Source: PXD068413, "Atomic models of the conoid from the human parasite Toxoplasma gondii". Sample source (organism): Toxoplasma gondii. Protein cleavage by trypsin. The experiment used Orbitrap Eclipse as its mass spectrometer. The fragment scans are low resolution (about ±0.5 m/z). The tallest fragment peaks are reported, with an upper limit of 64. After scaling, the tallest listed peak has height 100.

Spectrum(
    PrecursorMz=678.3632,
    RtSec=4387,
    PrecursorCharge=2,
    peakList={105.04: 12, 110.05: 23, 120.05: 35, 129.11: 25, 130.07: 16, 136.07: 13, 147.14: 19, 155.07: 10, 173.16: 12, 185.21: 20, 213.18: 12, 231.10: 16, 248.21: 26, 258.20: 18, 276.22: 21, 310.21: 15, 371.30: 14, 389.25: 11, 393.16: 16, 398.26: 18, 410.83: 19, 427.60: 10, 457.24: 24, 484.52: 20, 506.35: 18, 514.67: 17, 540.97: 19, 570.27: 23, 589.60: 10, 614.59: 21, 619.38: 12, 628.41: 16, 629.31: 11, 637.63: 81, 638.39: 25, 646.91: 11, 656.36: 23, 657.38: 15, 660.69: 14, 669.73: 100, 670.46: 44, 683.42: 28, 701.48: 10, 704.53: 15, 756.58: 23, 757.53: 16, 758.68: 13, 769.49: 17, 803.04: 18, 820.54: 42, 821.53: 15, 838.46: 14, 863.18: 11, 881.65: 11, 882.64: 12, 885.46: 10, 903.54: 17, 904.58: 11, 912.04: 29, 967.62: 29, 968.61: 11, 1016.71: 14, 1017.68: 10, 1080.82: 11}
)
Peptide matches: {"QFLFHLIM(+15.99)YK": "99%"}
Theoretical neutral mass: 1354.7108 Da; Precursor error: +0.8 ppm; Bonds covered: 9 of 9; Protein match: Myosin-B/C (O00936); Order taken from the database: none
Fragment annotation: 110.05 -> immonium H | 120.05 -> immonium F | 129.11 -> y1-H2O | 136.07 -> immonium Y | 147.14 -> y1 | 248.21 -> a2 | 258.20 -> b2-H2O | 276.22 -> b2 | 310.21 -> y2 | 371.30 -> b3-H2O | 389.25 -> b3 | 410.83 -> y6 2+ | 457.24 -> y3 | 484.52 -> y7 2+ | 540.97 -> y8 2+ | 570.27 -> y4 | 614.59 -> y9 2+ | 656.36 -> b5-NH3 | 669.73 -> prec-H2O 2+ | 683.42 -> y5 | 769.49 -> b6-NH3 | 820.54 -> y6 | 821.53 -> y6 13C | 967.62 -> y7 | 968.61 -> y7 13C | 1080.82 -> y8